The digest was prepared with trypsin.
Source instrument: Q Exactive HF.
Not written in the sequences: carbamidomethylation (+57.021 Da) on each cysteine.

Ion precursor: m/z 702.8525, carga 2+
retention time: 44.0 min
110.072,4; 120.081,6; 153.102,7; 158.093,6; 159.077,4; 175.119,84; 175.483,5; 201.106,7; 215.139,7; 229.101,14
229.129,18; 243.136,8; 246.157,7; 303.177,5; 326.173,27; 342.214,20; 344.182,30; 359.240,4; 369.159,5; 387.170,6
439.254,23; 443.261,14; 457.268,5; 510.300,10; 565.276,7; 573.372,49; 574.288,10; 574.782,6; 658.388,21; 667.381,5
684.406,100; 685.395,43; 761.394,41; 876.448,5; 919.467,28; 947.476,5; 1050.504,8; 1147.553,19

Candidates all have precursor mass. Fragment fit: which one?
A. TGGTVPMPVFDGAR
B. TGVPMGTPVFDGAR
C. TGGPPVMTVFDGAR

B

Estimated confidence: 99%
What each peak is:
- y1, 175.119
- y2, 246.157
- y3, 303.177
- y5, 565.276
- y7, 761.394
- y9, 919.467
- y10, 1050.504
- y11, 1147.553
- y11(2+), 574.288
- b2, 159.077
- y1-17, 158.093
- y2-17, 229.129
- internal PMGT, 387.170
- F immonium, 120.081